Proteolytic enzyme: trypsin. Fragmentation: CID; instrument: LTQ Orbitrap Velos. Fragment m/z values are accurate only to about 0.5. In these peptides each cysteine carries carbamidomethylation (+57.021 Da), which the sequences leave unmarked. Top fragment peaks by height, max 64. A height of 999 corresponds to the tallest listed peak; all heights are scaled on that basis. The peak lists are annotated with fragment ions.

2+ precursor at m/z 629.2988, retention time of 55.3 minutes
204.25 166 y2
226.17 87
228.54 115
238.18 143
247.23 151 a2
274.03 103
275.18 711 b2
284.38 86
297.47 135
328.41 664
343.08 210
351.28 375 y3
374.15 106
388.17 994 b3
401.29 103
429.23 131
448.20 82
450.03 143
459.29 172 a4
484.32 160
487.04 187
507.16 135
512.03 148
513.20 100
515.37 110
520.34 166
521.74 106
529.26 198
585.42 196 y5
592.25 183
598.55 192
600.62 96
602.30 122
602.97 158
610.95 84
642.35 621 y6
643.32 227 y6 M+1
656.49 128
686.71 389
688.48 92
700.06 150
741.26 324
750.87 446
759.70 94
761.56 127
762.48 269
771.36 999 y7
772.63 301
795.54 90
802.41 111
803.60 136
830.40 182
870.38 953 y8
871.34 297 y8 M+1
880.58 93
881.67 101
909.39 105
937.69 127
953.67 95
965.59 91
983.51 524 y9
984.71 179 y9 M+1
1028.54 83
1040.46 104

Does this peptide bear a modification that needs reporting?
The answer is no.

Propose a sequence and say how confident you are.
NCIVEGSFFGK
Estimated probability: 99%

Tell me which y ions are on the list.
y2, y3, y5, y6, y7, y8 and y9.

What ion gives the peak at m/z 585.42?
What appears at m/z 585.42 is y5, namely the last 5 residues (SFFGK), charge 1+.

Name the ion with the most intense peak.
The ion y7 accounts for m/z 771.36: the last 7 residues (EGSFFGK), charge 1+.

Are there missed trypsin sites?
No.